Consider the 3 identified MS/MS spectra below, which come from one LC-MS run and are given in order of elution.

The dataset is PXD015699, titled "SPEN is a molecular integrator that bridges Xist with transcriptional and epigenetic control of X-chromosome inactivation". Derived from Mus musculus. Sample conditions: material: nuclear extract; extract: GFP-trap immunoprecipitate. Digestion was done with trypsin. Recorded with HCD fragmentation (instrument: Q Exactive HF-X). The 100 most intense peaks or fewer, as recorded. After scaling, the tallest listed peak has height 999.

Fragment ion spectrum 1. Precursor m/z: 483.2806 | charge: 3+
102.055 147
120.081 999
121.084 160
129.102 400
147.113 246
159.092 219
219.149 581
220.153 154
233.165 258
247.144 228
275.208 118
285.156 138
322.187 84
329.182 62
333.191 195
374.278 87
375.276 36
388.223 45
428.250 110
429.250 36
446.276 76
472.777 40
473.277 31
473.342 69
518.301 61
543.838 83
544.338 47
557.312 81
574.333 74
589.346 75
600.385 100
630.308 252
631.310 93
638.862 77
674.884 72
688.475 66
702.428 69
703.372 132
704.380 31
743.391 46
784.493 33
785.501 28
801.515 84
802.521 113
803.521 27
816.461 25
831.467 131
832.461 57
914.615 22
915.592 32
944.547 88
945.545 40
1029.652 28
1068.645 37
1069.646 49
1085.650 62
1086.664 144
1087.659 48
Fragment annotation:
ion	m/z
y(1)	147.113
y(4)	518.301
y(5)	589.346
y(6)	702.428
y(7)	831.467
y(8)	944.547
y(8) 2+	472.777
y(12) 2+	674.884
a(2)	129.102
imm E	102.055
imm F	120.081
imm F M+1	121.084
y(8) 2+ M+1	473.277
y(8) M+1	945.545
Call: VGSFIIELASQRK (very high, 99%)
Molecular formula: C65H110N18O19; Monoisotopic mass: 1446.8195 Da; Share of listed intensity explained: 37%; Species: Mus musculus; Measured neutral mass: 1446.820 Da

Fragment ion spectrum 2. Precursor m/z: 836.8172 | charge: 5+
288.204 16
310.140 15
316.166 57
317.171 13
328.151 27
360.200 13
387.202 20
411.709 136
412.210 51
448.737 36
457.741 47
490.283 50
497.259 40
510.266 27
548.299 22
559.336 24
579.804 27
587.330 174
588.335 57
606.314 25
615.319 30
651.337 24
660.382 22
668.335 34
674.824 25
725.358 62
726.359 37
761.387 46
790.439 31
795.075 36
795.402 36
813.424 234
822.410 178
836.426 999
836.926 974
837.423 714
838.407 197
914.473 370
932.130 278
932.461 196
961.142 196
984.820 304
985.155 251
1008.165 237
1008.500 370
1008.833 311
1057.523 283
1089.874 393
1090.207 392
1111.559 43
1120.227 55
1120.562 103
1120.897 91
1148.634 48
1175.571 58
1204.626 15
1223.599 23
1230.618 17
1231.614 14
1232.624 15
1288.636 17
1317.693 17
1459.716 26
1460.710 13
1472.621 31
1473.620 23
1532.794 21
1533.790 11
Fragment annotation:
ion	m/z
y(4)	510.266
y(6)	668.335
y(7)	725.358
y(8)	822.410
y(8) 2+	411.709
y(30) 3+	1008.165
b(5)	587.330
b(7)	813.424
b(8)	914.473
b(8) 2+	457.741
b(10) 2+	579.804
b(11) 2+	615.319
b(30) 3+	1057.523
b(32) 3+	1120.227
b(8)-H2O 2+	448.737
b(9)-H2O 2+	497.259
b(11)-H2O 2+	606.314
a(5)	559.336
internal-PET-H2O	310.140
internal-PFA	316.166
internal-PET	328.151
internal-PFAA	387.202
internal-PFA M+1	317.171
y(8) 2+ M+1	412.210
b(5) M+1	588.335
y(7) M+1	726.359
y(30) 3+ M+1	1008.500
y(30) 3+ M+2	1008.833
b(32) 3+ M+1	1120.562
b(32) 3+ M+2	1120.897
Call: RPVSFPETPFAASPAGADRVPPYRQPSGSFSTPGSATYAR (high, 90%)
Molecular formula: C187H279N53O57; Monoisotopic mass: 4179.0562 Da; Share of listed intensity explained: 36%; Species: Mus musculus; Measured neutral mass: 4179.050 Da

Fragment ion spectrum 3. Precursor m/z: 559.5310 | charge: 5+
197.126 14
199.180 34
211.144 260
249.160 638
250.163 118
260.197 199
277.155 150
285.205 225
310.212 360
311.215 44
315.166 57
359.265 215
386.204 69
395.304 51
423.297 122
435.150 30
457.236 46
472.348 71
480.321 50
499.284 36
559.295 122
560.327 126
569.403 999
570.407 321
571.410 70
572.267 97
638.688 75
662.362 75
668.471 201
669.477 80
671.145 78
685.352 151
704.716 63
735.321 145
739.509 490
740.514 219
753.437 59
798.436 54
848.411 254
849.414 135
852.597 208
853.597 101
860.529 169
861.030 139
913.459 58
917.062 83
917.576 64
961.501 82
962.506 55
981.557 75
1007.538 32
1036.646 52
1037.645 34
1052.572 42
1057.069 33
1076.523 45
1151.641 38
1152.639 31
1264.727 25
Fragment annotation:
ion	m/z
y(2)	260.197
y(3)	359.265
y(4)	472.348
y(5)	569.403
y(5) 2+	285.205
y(6)	668.471
y(7)	739.509
y(8)	852.597
y(16) 2+	860.529
y(17) 2+	917.062
b(2)	277.155
b(8)	848.411
b(9)	961.501
a(2)	249.160
internal-VP	197.126
internal-PI	211.144
internal-VPI	310.212
internal-ADK	315.166
internal-ADKA	386.204
internal-PIVL	423.297
a(2) M+1	250.163
internal-VPI M+1	311.215
y(5) M+1	570.407
y(5) M+2	571.410
y(6) M+1	669.477
y(7) M+1	740.514
b(8) M+1	849.414
y(8) M+1	853.597
y(16) 2+ M+1	861.030
b(9) M+1	962.506
Call: IYADKAADIIDGLRKNPSIAVPIVLK (high, 90%)
Molecular formula: C128H217N33O36; Monoisotopic mass: 2792.6164 Da; Share of listed intensity explained: 77%; Species: Mus musculus; Measured neutral mass: 2792.619 Da